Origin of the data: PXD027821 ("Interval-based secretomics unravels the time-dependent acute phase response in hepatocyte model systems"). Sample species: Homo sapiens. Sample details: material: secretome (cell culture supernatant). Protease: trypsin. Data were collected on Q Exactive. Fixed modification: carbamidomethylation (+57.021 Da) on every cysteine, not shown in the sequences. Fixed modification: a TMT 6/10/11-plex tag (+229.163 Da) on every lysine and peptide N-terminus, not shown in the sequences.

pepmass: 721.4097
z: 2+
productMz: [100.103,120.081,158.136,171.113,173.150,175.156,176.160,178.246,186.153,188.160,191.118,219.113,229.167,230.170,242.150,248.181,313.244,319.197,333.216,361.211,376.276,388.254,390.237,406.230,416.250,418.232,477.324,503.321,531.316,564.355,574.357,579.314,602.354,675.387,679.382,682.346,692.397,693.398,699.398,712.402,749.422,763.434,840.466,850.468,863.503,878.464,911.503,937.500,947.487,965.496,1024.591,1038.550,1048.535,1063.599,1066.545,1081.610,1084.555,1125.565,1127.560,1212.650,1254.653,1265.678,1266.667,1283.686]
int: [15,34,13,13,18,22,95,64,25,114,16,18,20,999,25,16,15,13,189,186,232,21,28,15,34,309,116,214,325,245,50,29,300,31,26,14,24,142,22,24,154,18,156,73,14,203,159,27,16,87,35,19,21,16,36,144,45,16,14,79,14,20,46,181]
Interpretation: MGLAFESTK
Match probability: 0.99
Mods: only the fixed ones
Theoretical neutral mass: 1440.8052 Da
Error: -0.3 ppm
Explained intensity: 81%
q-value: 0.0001
Taxon: Homo sapiens
Order taken from the database: none
Fragment matches: 120.08: F immonium; 171.11: int GL; 191.12: int AF-CO; 219.11: int AF; 230.17: cleaved tag; 242.15: int GLA; 333.22: a1; 361.21: b1; 376.28: y1; 390.24: a2; 418.23: b2; 477.32: y2; 503.32: a3; 531.32: b3; 564.36: y3; 574.36: a4; 602.35: b4; 675.39: y4-H2O; 693.40: y4; 712.40: precursor-H2O++; 749.42: b5; 840.47: y5; 850.47: a6; 878.46: b6; 911.50: y6; 937.50: a7; 947.49: b7-H2O; 965.50: b7; 1024.59: y7; 1038.55: a8; 1048.54: b8-H2O; 1063.60: y8-H2O; 1066.55: b8; 1081.61: y8